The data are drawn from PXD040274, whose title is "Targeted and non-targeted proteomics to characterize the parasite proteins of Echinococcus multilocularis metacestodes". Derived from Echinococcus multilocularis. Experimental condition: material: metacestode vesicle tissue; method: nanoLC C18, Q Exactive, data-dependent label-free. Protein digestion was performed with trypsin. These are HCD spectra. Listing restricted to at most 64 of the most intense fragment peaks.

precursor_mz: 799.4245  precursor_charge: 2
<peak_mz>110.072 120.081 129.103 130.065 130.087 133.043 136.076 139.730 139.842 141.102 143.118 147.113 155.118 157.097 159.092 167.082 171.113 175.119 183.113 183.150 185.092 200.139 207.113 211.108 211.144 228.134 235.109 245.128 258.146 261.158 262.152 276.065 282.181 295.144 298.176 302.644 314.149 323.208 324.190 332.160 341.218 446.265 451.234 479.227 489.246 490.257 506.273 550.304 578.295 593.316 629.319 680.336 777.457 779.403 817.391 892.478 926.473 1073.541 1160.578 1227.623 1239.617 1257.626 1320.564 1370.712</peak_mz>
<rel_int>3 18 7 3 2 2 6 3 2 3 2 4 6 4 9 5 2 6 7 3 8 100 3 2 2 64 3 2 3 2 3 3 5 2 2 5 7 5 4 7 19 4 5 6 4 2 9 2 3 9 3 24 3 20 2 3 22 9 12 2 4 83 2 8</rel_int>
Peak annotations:
- a2+, 200.139
- y11+, 1257.626
- b2+, 228.134
- y6+, 680.336
- y8+, 926.473
- y7+, 779.403
- b3+, 341.218
- immonium F, 120.081
- y10+, 1160.578
- y9+, 1073.541
- y4+, 506.273
- y12+, 1370.712
- int. PS, 185.092
- int. PSF, 332.160
- int. PSF-H2O, 314.149
- int. PSFF, 479.227
- y1+, 175.119
- b3-H2O+, 323.208
- int. PS-H2O, 167.082
- int. PS-CO, 157.097
- y4-NH3+, 489.246
- y11-H2O+, 1239.617
- b3-NH3+, 324.190
- y11++, 629.319
- y2+, 262.152
- int. SF, 235.109
- int. PSFFV, 578.295
- int. LP-CO, 183.150
- int. SF-CO, 207.113
- int. PF, 245.128
- int. LP, 211.144
- int. FF, 295.144
- b2-NH3+, 211.108
- int. LPS, 298.176
Ranking:
1) NILPSFFVSSPFSR 99%
Monoisotopic mass: 1596.8300 Da; Precursor mass error: +2.8 ppm; Cleavages seen: 10 of 13; Protein: A kinase anchor protein 10 mitochondrial (EmuJ_000727850, A0A068YBP4); Species: Echinococcus multilocularis; Precursor neutral mass: 1596.834 Da
Likely co-fragmented peptide: KGSINMEGLDC(cam)DWDAIFGLEK (3+, m/z 800.04): y1+ 147.113, y4+ 446.265, b8+ 817.391, y8+ 892.478, b12+ 1320.564